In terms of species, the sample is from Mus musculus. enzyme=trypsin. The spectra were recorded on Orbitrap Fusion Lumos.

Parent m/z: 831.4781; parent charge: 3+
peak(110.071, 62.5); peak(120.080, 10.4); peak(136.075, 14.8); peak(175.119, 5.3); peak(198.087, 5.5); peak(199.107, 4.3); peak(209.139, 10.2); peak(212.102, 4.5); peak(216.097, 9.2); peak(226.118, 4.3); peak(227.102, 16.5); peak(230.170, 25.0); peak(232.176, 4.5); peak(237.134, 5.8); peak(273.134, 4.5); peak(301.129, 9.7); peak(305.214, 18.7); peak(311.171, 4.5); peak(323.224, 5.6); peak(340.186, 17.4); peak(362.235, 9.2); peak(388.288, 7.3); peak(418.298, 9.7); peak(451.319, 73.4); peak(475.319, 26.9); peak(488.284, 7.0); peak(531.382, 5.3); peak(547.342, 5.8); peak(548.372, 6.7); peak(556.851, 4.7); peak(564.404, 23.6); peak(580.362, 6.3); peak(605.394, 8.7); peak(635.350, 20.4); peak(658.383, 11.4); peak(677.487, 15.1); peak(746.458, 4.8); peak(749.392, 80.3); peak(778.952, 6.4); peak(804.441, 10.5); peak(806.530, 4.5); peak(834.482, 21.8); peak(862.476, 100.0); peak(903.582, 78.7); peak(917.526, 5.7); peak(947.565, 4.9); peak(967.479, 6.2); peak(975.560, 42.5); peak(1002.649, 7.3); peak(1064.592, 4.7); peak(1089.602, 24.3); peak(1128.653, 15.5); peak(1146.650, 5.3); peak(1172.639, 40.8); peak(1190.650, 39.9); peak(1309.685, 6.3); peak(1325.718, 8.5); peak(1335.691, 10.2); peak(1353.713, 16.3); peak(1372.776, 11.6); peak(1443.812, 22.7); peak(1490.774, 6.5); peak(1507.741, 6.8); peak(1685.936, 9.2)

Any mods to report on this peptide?
Yes, this peptide has a TMTpro tag on the N-terminus, carbamidomethylation on C3 and a TMTpro tag on K16.

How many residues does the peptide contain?
16 residues in total.

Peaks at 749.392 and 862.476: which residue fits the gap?
The step is 113.084; leucine or isoleucine (L/I) has residue mass 113.084 and matches it.

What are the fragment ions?
imm(H) at 110.071 | imm(Y) at 136.075 | internal NT-H2O at 198.087 | internal PE-CO at 199.107 | internal HV-CO at 209.139 | internal NT at 216.097 | internal PE at 227.102 | internal HV at 237.134 | internal YH-CO at 273.134 | internal YH at 301.129 | cleaved tag at 305.214 | internal PEL at 340.186 | b1 at 362.235 | y1 at 451.319 | b2 at 475.319 | y2 at 564.404 | b3 at 635.350 | y3 at 677.487 | b4 at 749.392 | y4 at 806.530 | a5 at 834.482 | b5 at 862.476 | y5 at 903.582 | a6 at 947.565 | b6 at 975.560 | y6 at 1002.649 | b7 at 1089.602 | b8-H2O at 1172.639 | b8 at 1190.650 | a9 at 1325.718 | b9-H2O at 1335.691 | b9 at 1353.713 | b10 at 1490.774

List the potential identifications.
[+304.2071]-GIC[+57.0215]NLLNTYHVPELIK[+304.2071] (firm)

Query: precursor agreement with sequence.
The error is +0.3 ppm, given a calculated m/z of 831.4779.

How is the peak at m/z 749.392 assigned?
Assignment for m/z 749.392: b4, i.e. the first 4 residues (GICN), charge 1+.